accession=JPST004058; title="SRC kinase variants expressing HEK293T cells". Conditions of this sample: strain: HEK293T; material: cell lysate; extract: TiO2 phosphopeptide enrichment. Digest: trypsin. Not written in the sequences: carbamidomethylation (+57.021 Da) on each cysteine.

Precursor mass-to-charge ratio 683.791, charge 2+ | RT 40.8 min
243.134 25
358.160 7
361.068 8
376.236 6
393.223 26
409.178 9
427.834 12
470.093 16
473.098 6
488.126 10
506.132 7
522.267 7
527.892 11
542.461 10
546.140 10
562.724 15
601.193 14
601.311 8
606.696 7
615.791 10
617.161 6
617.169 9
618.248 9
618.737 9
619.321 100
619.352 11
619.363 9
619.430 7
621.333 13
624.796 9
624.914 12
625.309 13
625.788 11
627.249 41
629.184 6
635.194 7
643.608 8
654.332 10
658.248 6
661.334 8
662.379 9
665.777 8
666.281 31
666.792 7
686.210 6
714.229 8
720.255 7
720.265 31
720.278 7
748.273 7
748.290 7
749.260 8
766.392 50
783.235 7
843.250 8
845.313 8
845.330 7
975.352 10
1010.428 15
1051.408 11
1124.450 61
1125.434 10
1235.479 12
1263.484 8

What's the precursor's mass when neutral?
Taking the proton mass 1.00728 off the m/z and then multiplying by 2 gives 1365.567 Da.

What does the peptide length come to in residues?
10 residues long.

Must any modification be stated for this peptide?
Yes, it has phosphorylation on Y4.

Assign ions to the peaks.
y3 +FAR = 393.223, y4 +E = 522.267, y5 +P = 619.321, y6 +F = 766.392, y8 +DY[+79.9663] = 1124.450, y8²⁺ = 562.724, y9²⁺ +E = 627.249, b2 +IE = 243.134, b3 +D = 358.160, b4 +Y[+79.9663] = 601.193, b5 +F = 748.273, b6 +P = 845.313, y5-H2O = 601.311, y9-H2O = 1235.479, y9-H2O²⁺ = 618.248, y9-NH3²⁺ = 618.737, a5 = 720.265, internal DY[+79.9663]F = 506.132

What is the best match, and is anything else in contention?
IEDY[+79.9663]FPEFAR
Confidence: confident, 99%

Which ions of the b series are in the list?
b2, b3, b4, b5 and b6.

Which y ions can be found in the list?
y3, y4, y5, y6, y8 and y9.